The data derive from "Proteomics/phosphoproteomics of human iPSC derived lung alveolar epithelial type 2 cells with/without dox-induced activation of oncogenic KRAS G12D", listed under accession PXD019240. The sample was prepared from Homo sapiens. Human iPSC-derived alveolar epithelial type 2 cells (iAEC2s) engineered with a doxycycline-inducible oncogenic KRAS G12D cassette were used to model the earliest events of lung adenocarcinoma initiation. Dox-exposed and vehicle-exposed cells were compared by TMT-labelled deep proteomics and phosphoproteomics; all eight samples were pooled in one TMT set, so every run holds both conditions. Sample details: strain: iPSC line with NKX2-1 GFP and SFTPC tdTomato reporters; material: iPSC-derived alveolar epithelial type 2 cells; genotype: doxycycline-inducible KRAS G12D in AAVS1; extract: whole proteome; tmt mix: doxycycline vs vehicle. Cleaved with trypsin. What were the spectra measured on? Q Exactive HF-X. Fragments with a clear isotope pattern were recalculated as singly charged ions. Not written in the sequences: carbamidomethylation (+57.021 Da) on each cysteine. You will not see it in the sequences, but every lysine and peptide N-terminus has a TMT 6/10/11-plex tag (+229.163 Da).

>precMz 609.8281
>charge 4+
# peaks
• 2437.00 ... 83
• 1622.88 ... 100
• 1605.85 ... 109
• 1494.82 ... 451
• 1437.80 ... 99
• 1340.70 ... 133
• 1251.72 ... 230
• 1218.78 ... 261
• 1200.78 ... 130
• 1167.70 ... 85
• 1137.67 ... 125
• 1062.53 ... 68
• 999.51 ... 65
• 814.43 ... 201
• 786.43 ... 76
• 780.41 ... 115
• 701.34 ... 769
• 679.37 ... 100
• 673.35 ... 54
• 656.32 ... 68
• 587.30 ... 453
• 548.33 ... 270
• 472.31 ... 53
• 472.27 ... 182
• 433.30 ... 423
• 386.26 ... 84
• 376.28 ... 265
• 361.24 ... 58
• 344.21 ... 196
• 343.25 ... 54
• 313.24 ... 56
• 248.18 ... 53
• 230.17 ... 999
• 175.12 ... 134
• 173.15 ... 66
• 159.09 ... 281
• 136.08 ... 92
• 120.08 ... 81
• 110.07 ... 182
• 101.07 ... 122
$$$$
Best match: NQDNLQGWNKTMDGK, confident, 99%
Modified residues: only the fixed ones
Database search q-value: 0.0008
From protein: UMP-CMP kinase (CMPK1, P30085)
Residues: 97-111
Organism: Homo sapiens
Observed mass: 2435.283 Da
Stretches of unproven order: none
Fragment matches:
- imm(Q), 101.07
- imm(W), 159.09
- cleaved tag, 230.17
- b(1), 344.21
- y(1), 376.28
- y(2), 433.30
- b(2), 472.27
- int(NK), 472.31
- y(3), 548.33
- b(3), 587.30
- a(4), 673.35
- y(4), 679.37
- b(4), 701.34
- y(5), 780.41
- a(5), 786.43
- b(5), 814.43
- b(7), 999.51
- y(6), 1137.67
- y(7), 1251.72
- y(8), 1437.80
- y(9), 1494.82
- y(10)-NH3, 1605.85
- y(10), 1622.88